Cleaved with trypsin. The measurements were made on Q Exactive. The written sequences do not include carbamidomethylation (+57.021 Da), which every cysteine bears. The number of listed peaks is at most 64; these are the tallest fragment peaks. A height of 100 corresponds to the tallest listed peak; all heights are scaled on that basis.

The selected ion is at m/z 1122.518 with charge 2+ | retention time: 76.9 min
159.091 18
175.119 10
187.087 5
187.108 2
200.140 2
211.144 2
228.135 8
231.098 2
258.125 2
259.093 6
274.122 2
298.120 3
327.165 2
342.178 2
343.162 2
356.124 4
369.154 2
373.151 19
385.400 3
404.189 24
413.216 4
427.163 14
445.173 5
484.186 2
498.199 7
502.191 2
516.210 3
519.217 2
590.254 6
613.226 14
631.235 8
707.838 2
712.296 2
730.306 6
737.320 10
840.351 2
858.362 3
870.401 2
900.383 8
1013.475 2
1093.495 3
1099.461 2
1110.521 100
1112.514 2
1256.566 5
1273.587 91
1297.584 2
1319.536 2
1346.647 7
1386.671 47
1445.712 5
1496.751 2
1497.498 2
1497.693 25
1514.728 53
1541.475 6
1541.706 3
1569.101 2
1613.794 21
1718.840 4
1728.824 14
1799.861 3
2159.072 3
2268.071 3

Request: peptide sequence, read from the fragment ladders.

Precursor m/z 1122.518 at 2+ works out to 2243.021 Da neutral mass.

Stepping through the y ions from the C-terminus, beginning from water plus a proton (19.018):
y1 175.119: +156.101 = R
y3 404.189: +229.070 = tentatively D + N, order unknown
y4 519.217: +115.028 = D
y5 590.254: +71.037 = A
y6 737.320: +147.066 = F
y7 900.383: +163.063 = Y
y8 1013.475: +113.092 = L/I
y9 1110.521: +97.046 = P
y10 1273.587: +163.066 = Y
y11 1386.671: +113.084 = L/I
y12 1514.728: +128.057 = Q
y13 1613.794: +99.066 = V
y14 1728.824: +115.030 = D
y15 1799.861: +71.037 = A
Between the last y ion and the whole peptide (MH+): 444.17 = a gap, left open

The b-ion series, read from the N-terminus, with a start of 1.007 (one proton):
b2 259.093: +258.086 = a gap consistent with E + E
b3 445.173: +186.080 = W
b4 516.210: +71.037 = A
b5 631.235: +115.025 = D
b6 730.306: +99.071 = V
b7 858.362: +128.056 = Q

What the steps support is [258.086]WADVQLYPLYFAD[229.070]R; they leave the rest open. L stands for leucine or isoleucine, which have the same mass.

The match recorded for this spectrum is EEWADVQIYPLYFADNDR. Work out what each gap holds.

The gap of 258.086 is EE, calculated 258.085.
The gap of 229.070 is ND, calculated 229.070.
Peptide mass: 2243.017 Da (calculated).

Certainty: 99%
Annotation: {"Imm-W": 159.091, "y1": 175.119, "int VQ-CO": 200.140, "int PL": 211.144, "int VQ": 228.135, "a2": 231.098, "int WA": 258.125, "b2": 259.093, "int DVQ": 343.162, "int WAD": 373.151, "y3": 404.189, "b3-H2O": 427.163, "b3": 445.173, "b4-H2O": 498.199, "y4-NH3": 502.191, "b4": 516.210, "y4": 519.217, "y5": 590.254, "b5-H2O": 613.226, "b5": 631.235, "b6-H2O": 712.296, "b6": 730.306, "y6": 737.320, "b7-H2O": 840.351, "b7": 858.362, "y7": 900.383, "y8": 1013.475, "y9-NH3": 1093.495, "y9": 1110.521, "y10-NH3": 1256.566, "y10": 1273.587, "y11": 1386.671, "y12-NH3": 1497.693, "y12": 1514.728, "y13": 1613.794, "y14": 1728.824, "y15": 1799.861}